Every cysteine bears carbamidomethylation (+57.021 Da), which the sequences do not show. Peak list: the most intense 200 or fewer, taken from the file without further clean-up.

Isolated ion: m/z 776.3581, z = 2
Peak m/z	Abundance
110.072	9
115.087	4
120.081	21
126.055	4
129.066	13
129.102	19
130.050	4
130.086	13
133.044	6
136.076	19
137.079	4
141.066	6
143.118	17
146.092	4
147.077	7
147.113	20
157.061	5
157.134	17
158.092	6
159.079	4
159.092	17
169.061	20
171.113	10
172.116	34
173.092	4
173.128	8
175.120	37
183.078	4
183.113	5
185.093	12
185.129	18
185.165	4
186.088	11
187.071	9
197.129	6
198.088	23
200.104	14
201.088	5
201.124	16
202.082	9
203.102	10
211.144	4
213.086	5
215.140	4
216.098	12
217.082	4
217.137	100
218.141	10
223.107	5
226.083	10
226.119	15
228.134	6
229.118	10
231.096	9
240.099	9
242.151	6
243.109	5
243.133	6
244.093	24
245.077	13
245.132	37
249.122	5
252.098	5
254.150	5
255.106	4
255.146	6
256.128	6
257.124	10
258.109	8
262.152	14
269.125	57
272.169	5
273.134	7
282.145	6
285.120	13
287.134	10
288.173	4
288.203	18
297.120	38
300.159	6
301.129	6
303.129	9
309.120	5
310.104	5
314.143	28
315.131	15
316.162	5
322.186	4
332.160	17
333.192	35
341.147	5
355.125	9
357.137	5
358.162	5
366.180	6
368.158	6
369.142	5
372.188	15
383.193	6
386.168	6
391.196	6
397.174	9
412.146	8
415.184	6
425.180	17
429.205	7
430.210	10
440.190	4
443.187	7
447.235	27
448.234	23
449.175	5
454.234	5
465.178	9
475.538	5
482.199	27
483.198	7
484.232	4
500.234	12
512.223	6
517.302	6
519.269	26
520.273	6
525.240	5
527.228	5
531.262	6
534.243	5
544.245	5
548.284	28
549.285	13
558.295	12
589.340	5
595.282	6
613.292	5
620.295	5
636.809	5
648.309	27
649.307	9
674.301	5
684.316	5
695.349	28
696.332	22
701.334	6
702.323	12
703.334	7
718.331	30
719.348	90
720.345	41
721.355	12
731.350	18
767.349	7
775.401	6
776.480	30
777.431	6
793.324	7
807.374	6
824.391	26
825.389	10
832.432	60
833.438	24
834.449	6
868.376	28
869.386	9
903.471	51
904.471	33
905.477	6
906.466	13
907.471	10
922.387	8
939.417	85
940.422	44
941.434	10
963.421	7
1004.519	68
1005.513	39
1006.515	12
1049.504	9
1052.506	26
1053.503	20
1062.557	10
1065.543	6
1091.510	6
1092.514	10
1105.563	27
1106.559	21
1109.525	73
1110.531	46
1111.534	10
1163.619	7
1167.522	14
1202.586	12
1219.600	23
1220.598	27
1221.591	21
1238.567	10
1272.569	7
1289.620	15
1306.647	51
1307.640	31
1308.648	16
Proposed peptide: EGGAQGIDEFTNWK (almost certain, 99%)
Monoisotopic mass: 1550.7001 Da; Intensity explained: 30%; Backbone bonds with an ion: 12 of 13; Neutral mass: 1550.702 Da; Residues whose order the peaks leave open: E1-G2
Peak annotations:
y7: 939.417
y9: 1109.525
y9 13C: 1110.531
y7 13C: 940.422
b4-H2O: 297.120
y2: 333.192
y5: 695.349
y4: 548.284
internal GGAQ: 314.143
b6-H2O: 482.199
y3: 447.235
y6: 824.391
y8: 1052.506
b3: 244.093
immonium F: 120.081
b2-H2O: 169.061
y8 13C: 1053.503
y1: 147.113
y1-H2O: 129.102
immonium W: 159.092
b5-H2O: 425.180
b4: 315.131
y4 13C: 549.285
y1-NH3: 130.086
a3: 216.098
internal GGA: 186.088
b3-H2O: 226.083
y3-NH3: 430.210
y9 13C2: 1111.534
a4: 287.134
y6 13C: 825.389
internal GAQ: 257.124
b2: 187.071
y7-NH3: 922.387
b5: 443.187
b6-H2O 13C: 483.198
precursor-H2O++: 767.349
y9-H2O: 1091.510
y6-NH3: 807.374
y4-NH3: 531.262
internal GIDE: 415.184
b7-H2O: 595.282
b7: 613.292
internal IDE: 358.162
y2-NH3: 316.162
a2: 159.079

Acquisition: Protein digestion was performed with trypsin. Acquired with HCD fragmentation.